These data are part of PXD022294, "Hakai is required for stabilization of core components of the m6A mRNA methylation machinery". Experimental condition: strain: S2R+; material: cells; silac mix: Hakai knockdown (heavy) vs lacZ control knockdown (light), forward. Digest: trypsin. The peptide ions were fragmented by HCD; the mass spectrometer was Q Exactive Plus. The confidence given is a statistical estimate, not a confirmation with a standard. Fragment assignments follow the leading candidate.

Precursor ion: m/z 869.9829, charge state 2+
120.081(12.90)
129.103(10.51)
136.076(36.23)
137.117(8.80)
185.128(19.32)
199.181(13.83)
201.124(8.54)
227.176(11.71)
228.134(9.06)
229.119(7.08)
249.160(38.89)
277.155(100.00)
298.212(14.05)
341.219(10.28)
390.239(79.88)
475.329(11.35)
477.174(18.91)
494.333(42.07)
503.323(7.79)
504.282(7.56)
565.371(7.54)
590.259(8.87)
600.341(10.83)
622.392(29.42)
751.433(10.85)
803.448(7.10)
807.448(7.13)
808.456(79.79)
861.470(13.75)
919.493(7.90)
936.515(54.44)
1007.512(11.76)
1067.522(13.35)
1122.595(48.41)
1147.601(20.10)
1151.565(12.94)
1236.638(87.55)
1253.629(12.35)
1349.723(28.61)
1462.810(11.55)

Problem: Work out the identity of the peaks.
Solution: 136.076 imm(Y); 185.128 y1; 199.181 int. LL-CO; 227.176 int. LL; 228.134 int. IN; 249.160 a2; 277.155 b2; 298.212 y2; 341.219 int. LIN; 390.239 b3; 475.329 a4; 494.333 y4; 503.323 b4; 565.371 y5; 600.341 b5-NH3; 622.392 y6; 751.433 y7; 803.448 b6; 808.456 y8; 861.470 precursor-NH3++; 919.493 y9-NH3; 936.515 y9; 1122.595 y10; 1236.638 y11; 1349.723 y12; 1462.810 y13

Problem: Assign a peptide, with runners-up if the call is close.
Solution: YLLINWQGEGAPVLR[Label:13C(6)15N(4)], probability 99%

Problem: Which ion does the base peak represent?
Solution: m/z 277.155 is due to b2, that is, the first 2 residues (YL), charge 1+.

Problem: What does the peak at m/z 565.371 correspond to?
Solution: m/z 565.371: y5, the last 5 residues (APVLR), charge 1+.